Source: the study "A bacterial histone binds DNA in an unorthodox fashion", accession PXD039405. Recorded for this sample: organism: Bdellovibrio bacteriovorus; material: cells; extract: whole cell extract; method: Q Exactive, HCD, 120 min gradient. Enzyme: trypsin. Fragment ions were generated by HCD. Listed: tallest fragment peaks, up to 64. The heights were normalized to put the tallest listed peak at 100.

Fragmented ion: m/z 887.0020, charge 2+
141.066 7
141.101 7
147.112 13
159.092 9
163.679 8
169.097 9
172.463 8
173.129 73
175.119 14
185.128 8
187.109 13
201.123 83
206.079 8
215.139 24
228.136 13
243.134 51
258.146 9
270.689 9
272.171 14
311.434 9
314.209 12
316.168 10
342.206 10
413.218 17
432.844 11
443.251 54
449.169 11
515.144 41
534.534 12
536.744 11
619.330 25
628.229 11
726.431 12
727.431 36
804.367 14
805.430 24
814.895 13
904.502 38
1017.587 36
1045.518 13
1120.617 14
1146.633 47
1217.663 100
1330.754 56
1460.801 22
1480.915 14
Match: TVLEIAELVK[Carboxymethyl]TLEEK
Probability correct: 75%
Other candidates: n/a
Precursor neutral mass: 1771.989 Da
Identified fragments:
y1 147.112
y5 619.330
y6 805.430
y7 904.502
y8 1017.587
y9 1146.633
y10 1217.663
y11 1330.754
b2 201.123
b3 314.209
b4 443.251
y2-H2O 258.146
a2 173.129
int(IA) 185.128
int(TL) 215.139
int(LE) 243.134